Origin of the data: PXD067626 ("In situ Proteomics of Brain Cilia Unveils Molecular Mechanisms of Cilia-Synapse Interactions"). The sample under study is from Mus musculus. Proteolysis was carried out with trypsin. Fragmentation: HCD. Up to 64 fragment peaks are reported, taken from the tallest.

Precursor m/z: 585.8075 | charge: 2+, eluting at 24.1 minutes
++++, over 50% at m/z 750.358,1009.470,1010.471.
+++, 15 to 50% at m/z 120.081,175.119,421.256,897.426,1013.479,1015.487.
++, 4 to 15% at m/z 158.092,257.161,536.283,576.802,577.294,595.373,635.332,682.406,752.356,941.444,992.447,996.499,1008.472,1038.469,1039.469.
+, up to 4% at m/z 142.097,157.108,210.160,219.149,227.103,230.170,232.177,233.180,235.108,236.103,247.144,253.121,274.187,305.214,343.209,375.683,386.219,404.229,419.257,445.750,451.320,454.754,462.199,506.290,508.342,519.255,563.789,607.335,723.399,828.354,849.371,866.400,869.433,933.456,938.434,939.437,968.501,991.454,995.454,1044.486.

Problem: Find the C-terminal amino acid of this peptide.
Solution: The residue is arginine (R).

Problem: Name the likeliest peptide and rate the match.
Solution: (+304.21)-NSEDFVR, probability 99%

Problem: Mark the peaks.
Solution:
| m/z | ion |
|---|---|
| 175.119 | y1+ |
| 274.187 | y2+ |
| 421.256 | y3+ |
| 536.283 | y4+ |
| 752.356 | y6+ |
| 419.257 | b1+ |
| 506.290 | b2+ |
| 635.332 | b3+ |
| 750.358 | b4+ |
| 897.426 | b5+ |
| 996.499 | b6+ |
| 157.108 | y1-H2O+ |
| 158.092 | y1-NH3+ |
| 257.161 | y2-NH3+ |
| 404.229 | y3-NH3+ |
| 519.255 | y4-NH3+ |
| 607.335 | a3+ |
| 869.433 | a5+ |
| 968.501 | a6+ |
| 576.802 | prec-H2O++ |
| 577.294 | prec-NH3++ |
| 219.149 | internal FV-CO |
| 247.144 | internal FV |
| 120.081 | imm. F |
| 305.214 | intact tag |

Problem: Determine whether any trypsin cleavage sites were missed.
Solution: No.

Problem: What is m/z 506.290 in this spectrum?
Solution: The ion at m/z 506.290 is b2+, corresponding to the first 2 residues (NS), charge 1+.

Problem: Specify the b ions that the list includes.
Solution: b1, b2, b3, b4, b5 and b6.

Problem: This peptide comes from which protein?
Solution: TBC domain-containing protein kinase-like protein (Tbck, Q8BM85), residues 801 to 807.